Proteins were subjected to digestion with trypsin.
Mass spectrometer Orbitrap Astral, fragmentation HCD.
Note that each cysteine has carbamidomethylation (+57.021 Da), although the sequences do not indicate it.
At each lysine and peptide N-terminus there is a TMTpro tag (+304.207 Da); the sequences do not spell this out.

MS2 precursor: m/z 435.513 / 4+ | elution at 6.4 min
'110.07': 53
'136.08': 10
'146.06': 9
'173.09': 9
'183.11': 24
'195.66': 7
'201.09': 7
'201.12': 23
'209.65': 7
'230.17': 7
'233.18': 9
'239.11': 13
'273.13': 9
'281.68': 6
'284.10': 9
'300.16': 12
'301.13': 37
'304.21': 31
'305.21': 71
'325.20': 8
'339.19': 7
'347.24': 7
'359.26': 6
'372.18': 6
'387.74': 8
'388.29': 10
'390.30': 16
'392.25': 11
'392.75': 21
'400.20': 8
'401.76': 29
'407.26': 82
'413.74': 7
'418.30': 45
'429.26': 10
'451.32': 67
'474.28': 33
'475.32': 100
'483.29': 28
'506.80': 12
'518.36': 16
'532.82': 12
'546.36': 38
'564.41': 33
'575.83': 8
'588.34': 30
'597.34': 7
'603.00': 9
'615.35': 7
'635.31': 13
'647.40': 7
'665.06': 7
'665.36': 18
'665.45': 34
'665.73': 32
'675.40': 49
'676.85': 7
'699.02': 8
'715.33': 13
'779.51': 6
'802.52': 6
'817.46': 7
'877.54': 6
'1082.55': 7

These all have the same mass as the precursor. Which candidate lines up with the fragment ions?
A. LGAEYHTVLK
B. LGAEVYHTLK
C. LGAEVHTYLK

Answer: B
The b and y ions that match come to 8 for A, 11 for B and 9 for C.

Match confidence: secure
Peak identities:
y1 +K	451.32
y2 +L	564.41
y3 +T	665.45
y4 2+ +H	401.76
y5 2+ +Y	483.29
y6 2+ +V	532.82
y7 2+ +E	597.34
b1 +L	418.30
b2 +G	475.32
b3 +A	546.36
b4 +E	675.40
y4-H2O 2+	392.75
y5-H2O 2+	474.28
y7-H2O 2+	588.34
a1	390.30
a3	518.36
a4	647.40
internal AE-CO	173.09
internal AE	201.09
internal HT	239.11
internal YH-CO	273.13
internal YH	301.13
internal VYH	400.20
immonium H	110.07
immonium Y	136.08
cleaved tag	305.21